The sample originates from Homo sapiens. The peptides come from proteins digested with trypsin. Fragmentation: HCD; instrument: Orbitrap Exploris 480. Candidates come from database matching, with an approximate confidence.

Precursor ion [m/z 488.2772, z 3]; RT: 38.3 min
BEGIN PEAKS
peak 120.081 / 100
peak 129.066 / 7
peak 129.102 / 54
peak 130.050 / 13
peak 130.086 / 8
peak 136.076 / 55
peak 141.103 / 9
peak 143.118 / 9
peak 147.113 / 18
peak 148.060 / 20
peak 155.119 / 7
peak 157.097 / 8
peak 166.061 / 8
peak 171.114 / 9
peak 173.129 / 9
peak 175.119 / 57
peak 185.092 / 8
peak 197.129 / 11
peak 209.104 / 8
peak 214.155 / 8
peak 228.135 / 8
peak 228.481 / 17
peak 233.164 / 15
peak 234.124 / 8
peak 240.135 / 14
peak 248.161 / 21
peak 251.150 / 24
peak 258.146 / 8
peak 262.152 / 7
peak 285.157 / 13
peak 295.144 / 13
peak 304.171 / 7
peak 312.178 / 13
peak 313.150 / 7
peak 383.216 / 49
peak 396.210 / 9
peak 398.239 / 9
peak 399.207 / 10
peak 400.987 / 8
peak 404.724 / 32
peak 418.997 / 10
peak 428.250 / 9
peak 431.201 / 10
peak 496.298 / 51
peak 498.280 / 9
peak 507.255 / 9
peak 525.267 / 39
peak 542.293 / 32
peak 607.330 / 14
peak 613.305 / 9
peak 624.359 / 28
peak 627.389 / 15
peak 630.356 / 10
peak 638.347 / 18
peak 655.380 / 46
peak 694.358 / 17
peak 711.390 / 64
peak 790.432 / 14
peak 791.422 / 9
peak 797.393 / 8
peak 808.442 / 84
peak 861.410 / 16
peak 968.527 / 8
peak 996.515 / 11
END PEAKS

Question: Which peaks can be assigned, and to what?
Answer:
- 175.119: y(1) +R
- 312.178: y(2) +H
- 383.216: y(3) +A
- 496.298: y(4) +L
- 624.359: y(5) +Q
- 711.390: y(6) +S
- 808.442: y(7) +P
- 404.724: y(7)++
- 258.146: b(2) +KE
- 428.250: b(4) +GL
- 542.293: b(5) +N
- 655.380: b(6) +L
- 607.330: y(5)-NH3
- 304.171: y(5)-NH3++
- 694.358: y(6)-NH3
- 790.432: y(7)-H2O
- 791.422: y(7)-NH3
- 396.210: y(7)-NH3++
- 240.135: b(2)-H2O
- 525.267: b(5)-NH3
- 638.347: b(6)-NH3
- 143.118: int GL-CO
- 157.097: int PS-CO
- 171.114: int GL
- 185.092: int PS
- 209.104: int AH
- 228.135: int LN
- 285.157: int GLN
- 313.150: int PSQ
- 398.239: int GLNL

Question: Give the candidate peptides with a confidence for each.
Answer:
1. KEGLNLPSQLAHR - very high